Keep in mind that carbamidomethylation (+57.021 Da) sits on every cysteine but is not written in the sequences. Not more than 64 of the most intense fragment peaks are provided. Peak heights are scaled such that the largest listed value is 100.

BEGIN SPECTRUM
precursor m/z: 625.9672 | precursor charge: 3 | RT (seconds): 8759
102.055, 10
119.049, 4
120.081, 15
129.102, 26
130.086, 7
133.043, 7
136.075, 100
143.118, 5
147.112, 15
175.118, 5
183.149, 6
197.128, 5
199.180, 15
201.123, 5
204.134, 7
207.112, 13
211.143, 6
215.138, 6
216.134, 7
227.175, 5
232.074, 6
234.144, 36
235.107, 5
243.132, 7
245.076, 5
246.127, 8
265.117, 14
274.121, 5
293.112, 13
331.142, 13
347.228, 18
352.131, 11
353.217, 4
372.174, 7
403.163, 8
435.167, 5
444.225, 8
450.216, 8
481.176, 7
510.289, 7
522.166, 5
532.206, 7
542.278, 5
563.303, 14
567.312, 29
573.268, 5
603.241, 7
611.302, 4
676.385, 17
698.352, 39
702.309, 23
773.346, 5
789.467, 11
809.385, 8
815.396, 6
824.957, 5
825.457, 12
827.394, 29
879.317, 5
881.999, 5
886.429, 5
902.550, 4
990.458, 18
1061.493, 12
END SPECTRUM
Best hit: VACIEEIAYEMGYISK - 0.50; alternatively VACLEEIAYEMGYISK - 0.50
Neutral mass: 1874.880 Da
Ion assignments, assuming the first: immonium E 102.055, y(1)-H2O 129.102, y(1)-NH3 130.086, immonium C(cam) 133.043, immonium Y 136.075, a(2) 143.118, y(1) 147.112, int(IS) 201.123, int(AY-CO) 207.112, int(IE-CO) 215.138, y(2)-H2O 216.134, int(AC) 232.074, y(2) 234.144, int(AY) 235.107, int(IE) 243.132, int(CI-CO) 246.127, int(YE-CO) 265.117, int(CI) 274.121, int(YE) 293.112, b(3) 331.142, y(3) 347.228, int(MGY) 352.131, int(IEE) 372.174, int(CIE) 403.163, b(4) 444.225, int(YEMG) 481.176, y(4) 510.289, int(CIEE) 532.206, y(5) 567.312, b(5) 573.268, y(6) 698.352, b(6) 702.309, y(7)-H2O 809.385, b(7) 815.396, y(7) 827.394, b(8) 886.429, y(8) 990.458, y(9) 1061.493

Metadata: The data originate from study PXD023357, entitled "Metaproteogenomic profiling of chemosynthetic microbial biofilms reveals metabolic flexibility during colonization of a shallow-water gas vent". Proteins extracted in Laemmli buffer with DTT, sonication, 95 °C, then urea; SDS-PAGE in-gel tryptic digest; label-free nanoLC-MS/MS on C18 with Q Exactive HF, data-dependent top-20 HCD; X!Tandem search against metagenomes. Sample details: organism: microbial mat metagenome (Epsilon- and Gammaproteobacteria); material: filamentous microbial biofilm; setting: shallow-water marine gas vent, about 3 m depth; extract: total protein, Laemmli buffer and urea, in-gel trypsin digest; method: label-free nanoLC-MS/MS, C18, Q Exactive HF, data-dependent acquisition. Digestion of the proteins employed trypsin.